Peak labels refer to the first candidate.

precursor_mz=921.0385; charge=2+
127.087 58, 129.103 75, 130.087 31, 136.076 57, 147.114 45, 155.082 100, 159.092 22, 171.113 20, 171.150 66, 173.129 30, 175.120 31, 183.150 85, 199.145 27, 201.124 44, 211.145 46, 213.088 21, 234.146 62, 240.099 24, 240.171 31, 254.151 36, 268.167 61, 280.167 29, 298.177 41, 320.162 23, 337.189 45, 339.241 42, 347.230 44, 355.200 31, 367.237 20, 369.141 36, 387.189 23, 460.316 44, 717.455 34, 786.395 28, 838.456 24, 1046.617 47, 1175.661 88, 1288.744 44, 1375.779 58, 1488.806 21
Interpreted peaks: y1 = 147.114 | y2 = 234.146 | y3 = 347.230 | y4 = 460.316 | y7 = 717.455 | y10 = 1046.617 | y11 = 1175.661 | y12 = 1288.744 | y13 = 1375.779 | b2 = 199.145 | y1-H2O = 129.103 | y1-NH3 = 130.087 | a2 = 171.150 | int(VGP) = 254.151 | int(GPL) = 268.167 | int(PLS-H2O) = 280.167 | int(PLS) = 298.177 | int(GPLS) = 355.200 | int(VGPL) = 367.237 | int(TS[+27.9949]IG) = 387.189
Candidate: VVGPLSIETS[+27.9949]IGSLLLSK (prob. 0.55) / VVGPLSIET[+27.9949]SIGSLLLSK (prob. 0.30)
These differ only in where the modification sits.
Measured neutral mass: 1840.062 Da

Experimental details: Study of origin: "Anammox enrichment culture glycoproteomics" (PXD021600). Organisms in this study: Candidatus Kuenenia stuttgartensis and Candidatus Brocadia sapporoensis. Proteolysis: trypsin. Fragmentation: HCD; instrument: Q Exactive.